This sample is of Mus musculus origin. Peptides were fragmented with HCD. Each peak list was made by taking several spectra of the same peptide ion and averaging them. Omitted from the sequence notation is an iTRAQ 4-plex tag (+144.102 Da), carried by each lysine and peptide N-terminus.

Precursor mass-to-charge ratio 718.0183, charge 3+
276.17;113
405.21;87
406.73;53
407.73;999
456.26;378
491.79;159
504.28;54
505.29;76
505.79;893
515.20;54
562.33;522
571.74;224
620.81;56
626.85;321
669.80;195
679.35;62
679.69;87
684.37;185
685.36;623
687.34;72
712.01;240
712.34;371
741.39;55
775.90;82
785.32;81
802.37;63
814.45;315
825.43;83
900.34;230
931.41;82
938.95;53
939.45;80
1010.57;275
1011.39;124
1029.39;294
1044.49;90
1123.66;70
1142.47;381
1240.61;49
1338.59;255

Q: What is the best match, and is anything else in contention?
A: VRGELDPVLEDNS[+79.9663]VETR
Confidence in the match: 0.99

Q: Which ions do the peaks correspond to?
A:
276.17: y2+
405.21: y3+
504.28: y4+
785.32: y6+
900.34: y7+
1029.39: y8+
515.20: y8++
1142.47: y9+
571.74: y9++
1338.59: y11+
669.80: y11++
814.45: b6+
407.73: b6++
456.26: b7++
1010.57: b8+
505.79: b8++
1123.66: b9+
562.33: b9++
626.85: b10++
684.37: b11++
741.39: b12++
938.95: b15++
687.34: y6-H3PO4+
802.37: y7-H3PO4+
931.41: y8-H3PO4+
1044.49: y9-H3PO4+
1240.61: y11-H3PO4+
620.81: y11-H3PO4++
775.90: b13-H3PO4++
825.43: b14-H3PO4++
685.36: precursor-H3PO4+++
712.01: precursor-H2O+++
712.34: precursor-NH3+++
939.45: b15++ iso1

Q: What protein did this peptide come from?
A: Latent-transforming growth factor beta-binding protein 2 (Ltbp2, O08999), residues 479 to 495.

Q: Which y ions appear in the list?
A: y2, y3, y4, y6, y7, y8, y9 and y11.

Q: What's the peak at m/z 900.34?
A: You are looking at y7+ at m/z 900.34, which corresponds to the last 7 residues (DNSVETR), charge 1+.